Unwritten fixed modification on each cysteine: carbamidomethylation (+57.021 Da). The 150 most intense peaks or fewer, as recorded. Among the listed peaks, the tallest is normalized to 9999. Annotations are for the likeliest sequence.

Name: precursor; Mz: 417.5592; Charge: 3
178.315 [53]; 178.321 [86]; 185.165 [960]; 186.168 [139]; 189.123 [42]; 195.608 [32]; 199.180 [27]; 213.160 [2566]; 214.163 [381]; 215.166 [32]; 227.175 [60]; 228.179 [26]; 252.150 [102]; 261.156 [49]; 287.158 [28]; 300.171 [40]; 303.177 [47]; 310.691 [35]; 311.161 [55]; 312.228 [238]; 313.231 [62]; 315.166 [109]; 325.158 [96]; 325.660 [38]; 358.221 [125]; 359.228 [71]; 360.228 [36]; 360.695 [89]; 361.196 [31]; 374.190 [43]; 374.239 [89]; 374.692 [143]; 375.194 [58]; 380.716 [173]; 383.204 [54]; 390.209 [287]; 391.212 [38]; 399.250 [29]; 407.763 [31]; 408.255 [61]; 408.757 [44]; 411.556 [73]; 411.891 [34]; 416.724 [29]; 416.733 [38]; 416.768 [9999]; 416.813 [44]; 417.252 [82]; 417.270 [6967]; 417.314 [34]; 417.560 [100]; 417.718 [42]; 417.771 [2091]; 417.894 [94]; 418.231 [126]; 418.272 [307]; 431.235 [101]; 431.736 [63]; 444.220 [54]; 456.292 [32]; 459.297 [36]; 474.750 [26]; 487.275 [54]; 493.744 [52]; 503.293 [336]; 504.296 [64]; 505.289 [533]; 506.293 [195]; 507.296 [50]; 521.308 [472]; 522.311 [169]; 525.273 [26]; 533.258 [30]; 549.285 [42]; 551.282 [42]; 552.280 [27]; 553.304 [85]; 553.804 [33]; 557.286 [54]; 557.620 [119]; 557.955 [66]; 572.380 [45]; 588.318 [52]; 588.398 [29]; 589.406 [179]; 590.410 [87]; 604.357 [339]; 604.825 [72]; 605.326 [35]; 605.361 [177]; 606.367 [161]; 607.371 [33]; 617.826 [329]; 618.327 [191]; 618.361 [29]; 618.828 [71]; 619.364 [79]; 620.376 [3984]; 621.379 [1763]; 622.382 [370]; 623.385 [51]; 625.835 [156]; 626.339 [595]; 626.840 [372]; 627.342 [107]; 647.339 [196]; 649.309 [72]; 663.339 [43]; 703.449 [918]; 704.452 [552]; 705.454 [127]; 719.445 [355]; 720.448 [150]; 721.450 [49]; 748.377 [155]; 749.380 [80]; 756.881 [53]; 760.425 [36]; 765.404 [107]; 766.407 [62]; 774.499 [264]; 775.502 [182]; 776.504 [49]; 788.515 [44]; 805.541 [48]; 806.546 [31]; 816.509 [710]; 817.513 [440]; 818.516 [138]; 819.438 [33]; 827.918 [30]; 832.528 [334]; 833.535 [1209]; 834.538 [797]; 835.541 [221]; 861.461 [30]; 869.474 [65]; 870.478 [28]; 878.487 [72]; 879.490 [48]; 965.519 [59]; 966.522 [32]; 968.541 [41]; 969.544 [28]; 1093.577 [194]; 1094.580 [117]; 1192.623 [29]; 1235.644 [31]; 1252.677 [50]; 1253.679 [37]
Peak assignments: 195.608 is y4++, 252.150 is y5++, 287.158 is z3, 303.177 is y3, 325.158 is b5++, 325.660 is b5++ isotope, 374.190 is z4, 374.692 is b6++, 375.194 is b6++ isotope, 383.204 is c3, 390.209 is y4, 391.212 is y4 isotope, 411.556 is precursor-H2O+++, 411.891 is precursor-H2O+++ isotope, 417.560 is precursor+++, 417.894 is precursor+++ isotope, 418.231 is precursor+++ 2nd isotope, 431.235 is b7++, 431.736 is b7++ isotope, 474.750 is b8++, 487.275 is z5, 503.293 is y5, 504.296 is y5 isotope, 553.304 is z10++, 553.804 is z10++ isotope, 625.835 is precursor++, 649.309 is b5, 748.377 is b6, 749.380 is b6 isotope, 765.404 is c6, 766.407 is c6 isotope, 861.461 is b7, 869.474 is z8, 870.478 is z8+H, 878.487 is c7, 879.490 is c7 isotope, 965.519 is c8, 966.522 is c8 isotope, 968.541 is z9, 969.544 is z9+H, 1093.577 is c10, 1094.580 is c10 isotope
Likeliest peptide: EHVWPVLSAGR, 0.99
Mods: none
Chemical formula: C57H87N17O15
Theoretical neutral mass: 1249.6568 Da
Explained intensity: 7%
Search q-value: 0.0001
Neutral mass: 1249.656 Da
Order not fixed by the main ion series: W4-P5, A9-G10

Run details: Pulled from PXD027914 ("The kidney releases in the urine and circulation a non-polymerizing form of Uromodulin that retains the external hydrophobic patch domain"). Conditions of this sample: organism: Homo sapiens; method: Orbitrap Fusion Lumos, trypsin digest, EThcD. Cleaved with trypsin. Peptide fragmentation: EThcD.